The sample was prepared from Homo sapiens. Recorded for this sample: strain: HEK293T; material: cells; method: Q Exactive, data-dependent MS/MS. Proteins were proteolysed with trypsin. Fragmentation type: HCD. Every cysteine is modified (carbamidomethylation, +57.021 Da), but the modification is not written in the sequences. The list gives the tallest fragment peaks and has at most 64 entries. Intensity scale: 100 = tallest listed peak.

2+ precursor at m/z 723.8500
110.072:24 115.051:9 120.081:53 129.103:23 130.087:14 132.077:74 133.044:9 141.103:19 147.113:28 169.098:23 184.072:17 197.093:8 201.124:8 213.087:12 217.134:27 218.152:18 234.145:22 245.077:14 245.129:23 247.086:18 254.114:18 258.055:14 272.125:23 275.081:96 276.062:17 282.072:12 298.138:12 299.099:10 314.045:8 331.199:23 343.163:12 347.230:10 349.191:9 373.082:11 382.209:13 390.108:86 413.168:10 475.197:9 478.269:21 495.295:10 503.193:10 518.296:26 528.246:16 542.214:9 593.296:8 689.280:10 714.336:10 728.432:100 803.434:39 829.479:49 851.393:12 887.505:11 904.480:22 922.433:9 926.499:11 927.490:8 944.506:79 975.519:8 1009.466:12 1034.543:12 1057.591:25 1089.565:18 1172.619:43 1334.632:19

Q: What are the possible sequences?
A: NCDIDTPLGNLSK
Confidence: 99%
Not ruled out: -

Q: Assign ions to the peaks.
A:
ion	m/z
y1+	147.113
y2+	234.145
y3+	347.230
y5+	518.296
y7+	728.432
y8+	829.479
y9+	944.506
y10+	1057.591
y11+	1172.619
b2+	275.081
b3+	390.108
b4+	503.193
y1-H2O+	129.103
y1-NH3+	130.087
y9-H2O+	926.499
b2-NH3+	258.055
b3-NH3+	373.082
a2+	247.086
a4+	475.197
int(LS)	201.124
int(PLGN)	382.209
int(PLGNL)	495.295
imm. C(cam)	133.044

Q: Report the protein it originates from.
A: DNA replication ATP-dependent helicase/nuclease DNA2 (DNA2, P51530), residues 568 to 580.